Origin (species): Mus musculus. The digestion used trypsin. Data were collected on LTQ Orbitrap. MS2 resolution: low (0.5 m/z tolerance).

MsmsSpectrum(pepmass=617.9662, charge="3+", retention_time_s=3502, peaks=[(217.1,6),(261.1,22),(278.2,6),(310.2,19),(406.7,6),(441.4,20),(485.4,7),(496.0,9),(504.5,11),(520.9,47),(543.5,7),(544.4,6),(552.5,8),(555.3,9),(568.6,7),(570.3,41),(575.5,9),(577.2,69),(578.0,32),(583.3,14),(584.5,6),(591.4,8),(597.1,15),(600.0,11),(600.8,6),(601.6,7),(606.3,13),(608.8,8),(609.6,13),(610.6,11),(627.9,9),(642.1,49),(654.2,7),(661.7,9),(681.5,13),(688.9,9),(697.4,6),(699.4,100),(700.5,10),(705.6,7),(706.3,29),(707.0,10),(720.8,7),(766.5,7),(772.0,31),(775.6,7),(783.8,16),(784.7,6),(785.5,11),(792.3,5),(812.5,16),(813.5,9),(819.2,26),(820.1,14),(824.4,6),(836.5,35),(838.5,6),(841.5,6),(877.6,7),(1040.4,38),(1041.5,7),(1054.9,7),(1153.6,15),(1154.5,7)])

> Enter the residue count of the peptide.
A total of 15 residues.

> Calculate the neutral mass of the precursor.
That works out to 1850.877 Da: (m/z − 1.00728) × 3.

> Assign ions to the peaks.
310.2 -> y2, 406.7 -> y6 2+, 441.4 -> y3, 485.4 -> b8 2+, 520.9 -> b9 2+, 570.3 -> y4, 577.2 -> b10 2+, 642.1 -> b11 2+, 681.5 -> y5-H2O, 697.4 -> b12-H2O 2+, 699.4 -> y5, 700.5 -> y5 13C, 706.3 -> b12 2+, 772.0 -> b13 2+, 812.5 -> y6, 813.5 -> y6 13C, 836.5 -> b14 2+, 1040.4 -> b9, 1041.5 -> b9 13C, 1153.6 -> b10, 1154.5 -> b10 13C

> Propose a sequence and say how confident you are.
#1 YVHPLTEEAIEEMER(+6.02) 0.99

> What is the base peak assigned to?
The annotation at m/z 699.4 is y5, which stands for the last 5 residues (EEMER), charge 1+.

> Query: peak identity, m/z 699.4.
The signal at m/z 699.4 corresponds to y5, namely the last 5 residues (EEMER), charge 1+.

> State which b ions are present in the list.
b8, b9, b10, b11, b12, b13 and b14.

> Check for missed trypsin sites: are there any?
No, none.